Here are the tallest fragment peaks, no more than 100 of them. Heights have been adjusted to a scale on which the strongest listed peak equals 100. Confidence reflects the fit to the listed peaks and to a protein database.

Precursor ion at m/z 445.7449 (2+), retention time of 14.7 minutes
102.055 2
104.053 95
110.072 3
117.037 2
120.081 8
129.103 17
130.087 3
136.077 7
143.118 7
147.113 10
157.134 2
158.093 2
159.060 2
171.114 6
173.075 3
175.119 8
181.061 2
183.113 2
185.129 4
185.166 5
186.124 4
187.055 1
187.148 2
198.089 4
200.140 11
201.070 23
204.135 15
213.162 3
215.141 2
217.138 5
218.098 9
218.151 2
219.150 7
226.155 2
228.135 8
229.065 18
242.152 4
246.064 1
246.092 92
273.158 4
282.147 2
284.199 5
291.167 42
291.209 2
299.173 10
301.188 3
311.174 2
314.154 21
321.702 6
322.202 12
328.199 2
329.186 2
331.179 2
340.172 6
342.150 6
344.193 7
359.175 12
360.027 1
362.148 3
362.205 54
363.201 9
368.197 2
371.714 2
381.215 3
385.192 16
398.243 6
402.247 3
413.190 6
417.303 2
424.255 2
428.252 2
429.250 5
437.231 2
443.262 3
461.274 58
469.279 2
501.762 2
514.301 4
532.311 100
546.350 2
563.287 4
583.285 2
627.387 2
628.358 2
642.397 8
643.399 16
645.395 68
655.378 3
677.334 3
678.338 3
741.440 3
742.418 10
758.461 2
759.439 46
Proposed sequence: MNIAVASGK [near certain]
Modifications: none; Monoisotopic mass: 889.4691 Da; Precursor mass error: +6.9 ppm; Intensity explained: 75%; Protein's organism: Nitratidesulfovibrio vulgaris; Precursor neutral mass: 889.475 Da; Order not shown by the fragments: none
Peaks accounted for:
147.113,y1
204.135,y2
291.167,y3
362.205,y4
461.274,y5
532.311,y6
645.395,y7
759.439,y8
246.092,b2
359.175,b3
129.103,y1-H2O
130.087,y1-NH3
186.124,y2-H2O
273.158,y3-H2O
344.193,y4-H2O
443.262,y5-H2O
514.301,y6-H2O
627.387,y7-H2O
742.418,y8-NH3
371.714,y8-NH3++
229.065,b2-NH3
342.150,b3-NH3
413.190,b4-NH3
218.098,a2
331.179,a3
437.231,precursor-NH3++
143.118,int. AV-CO
157.134,int. IA-CO
171.114,int. AV
185.129,int. IA
200.140,int. NI-CO
228.135,int. NI
242.152,int. AVA
284.199,int. IAV
299.173,int. NIA
329.186,int. AVAS
398.243,int. NIAV
104.053,immonium M

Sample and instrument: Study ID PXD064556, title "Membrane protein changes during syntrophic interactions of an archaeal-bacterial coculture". The study covers Nitratidesulfovibrio vulgaris str. Hildenborough and Methanococcus maripaludis S2. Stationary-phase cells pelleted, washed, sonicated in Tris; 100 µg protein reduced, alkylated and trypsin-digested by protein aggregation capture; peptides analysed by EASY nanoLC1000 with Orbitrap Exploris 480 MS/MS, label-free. Sample details: material: whole cells; medium: CCMA medium, anaerobic, 37 °C; time: stationary phase. Proteins were subjected to digestion with trypsin. Acquired on Orbitrap Exploris 480 with HCD.